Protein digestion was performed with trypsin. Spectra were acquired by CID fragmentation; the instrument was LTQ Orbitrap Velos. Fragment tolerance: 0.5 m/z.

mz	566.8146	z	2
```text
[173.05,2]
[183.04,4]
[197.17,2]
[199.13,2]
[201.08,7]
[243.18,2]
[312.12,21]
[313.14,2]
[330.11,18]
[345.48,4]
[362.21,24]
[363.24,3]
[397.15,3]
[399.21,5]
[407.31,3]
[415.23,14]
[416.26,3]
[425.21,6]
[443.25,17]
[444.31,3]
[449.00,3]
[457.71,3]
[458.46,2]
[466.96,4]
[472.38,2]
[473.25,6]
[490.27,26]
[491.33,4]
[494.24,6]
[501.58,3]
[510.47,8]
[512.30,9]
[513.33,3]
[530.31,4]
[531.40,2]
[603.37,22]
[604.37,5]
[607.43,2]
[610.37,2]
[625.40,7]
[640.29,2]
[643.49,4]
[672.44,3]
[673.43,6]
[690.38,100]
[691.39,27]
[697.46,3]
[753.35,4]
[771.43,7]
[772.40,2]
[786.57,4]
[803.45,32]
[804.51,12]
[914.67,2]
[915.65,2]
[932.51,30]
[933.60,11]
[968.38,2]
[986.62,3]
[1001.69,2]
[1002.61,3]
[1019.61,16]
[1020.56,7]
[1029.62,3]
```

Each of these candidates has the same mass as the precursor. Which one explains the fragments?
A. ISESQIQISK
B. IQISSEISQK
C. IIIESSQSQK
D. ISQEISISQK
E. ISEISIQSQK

E fits best.

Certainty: 99%
Assignments:
y6 690.38
y7 803.45
y8 932.51
y6+i 691.39
y4 490.27
y3 362.21
y5 603.37
b3-H2O 312.12
b3 330.11
b4 443.25
y9 1019.61
a4 415.23
y7+i 804.51
y8+i 933.60
b5-H2O 512.30
y9(2+) 510.47
b6-H2O 625.40
y9+i 1020.56
b7 771.43
b2 201.08
y6-NH3 673.43
b4-H2O 425.21
y4-NH3 473.25
y5+i 604.37
b5 530.31
y4+i 491.33
b7-H2O 753.35
b6 643.49
b2-H2O 183.04
y3+i 363.24
b9 986.62
y6-H2O 672.44
b4+i 444.31
y9-NH3 1002.61
b5-H2O+i 513.33
a2 173.05
b7+i 772.40
b5+i 531.40